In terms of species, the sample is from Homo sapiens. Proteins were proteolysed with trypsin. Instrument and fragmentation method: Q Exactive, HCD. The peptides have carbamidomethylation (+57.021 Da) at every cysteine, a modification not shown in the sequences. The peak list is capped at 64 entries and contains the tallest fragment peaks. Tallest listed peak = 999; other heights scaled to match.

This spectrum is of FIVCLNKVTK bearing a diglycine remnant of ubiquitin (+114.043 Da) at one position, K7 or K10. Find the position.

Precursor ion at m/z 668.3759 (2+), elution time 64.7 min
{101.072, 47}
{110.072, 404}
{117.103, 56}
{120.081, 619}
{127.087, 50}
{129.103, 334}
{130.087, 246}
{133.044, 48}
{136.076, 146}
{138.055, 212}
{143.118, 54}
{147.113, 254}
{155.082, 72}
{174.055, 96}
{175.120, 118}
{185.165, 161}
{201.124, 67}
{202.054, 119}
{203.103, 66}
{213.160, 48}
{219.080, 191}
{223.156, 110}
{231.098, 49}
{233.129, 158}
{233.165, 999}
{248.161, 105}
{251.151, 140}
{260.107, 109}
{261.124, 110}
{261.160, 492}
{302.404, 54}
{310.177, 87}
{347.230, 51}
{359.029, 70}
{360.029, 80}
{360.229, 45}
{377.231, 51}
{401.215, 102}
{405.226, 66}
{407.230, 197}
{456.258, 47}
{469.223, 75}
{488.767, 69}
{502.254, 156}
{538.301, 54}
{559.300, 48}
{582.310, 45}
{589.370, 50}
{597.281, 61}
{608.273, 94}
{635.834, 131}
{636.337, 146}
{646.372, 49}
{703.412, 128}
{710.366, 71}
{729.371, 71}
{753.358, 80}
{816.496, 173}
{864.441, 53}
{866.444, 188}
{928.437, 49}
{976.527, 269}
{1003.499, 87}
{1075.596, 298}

When tested against y1 at 147.113, y2 at 248.161 and y3 at 347.230, the placement at K7 holds and the placement at K10 does not. Answer: K7 (FIVCLNK[+114.0429]VTK).

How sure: 0.99
Identified fragments: 120.081: Imm-F, 129.103: y1-H2O, 130.087: y1-NH3, 133.044: Imm-C(cam), 147.113: y1, 185.165: internal IV-CO, 201.124: internal VT, 213.160: internal IV, 233.165: a2, 248.161: y2, 260.107: internal VC, 261.160: b2, 347.230: y3, 360.229: b3, 456.258: internal NK[+114.0429]V, 488.767: y7(2+), 502.254: b4-H2O, 538.301: y8(2+), 589.370: y4, 703.412: y5, 729.371: b6-H2O, 816.496: y6, 976.527: y7, 1075.596: y8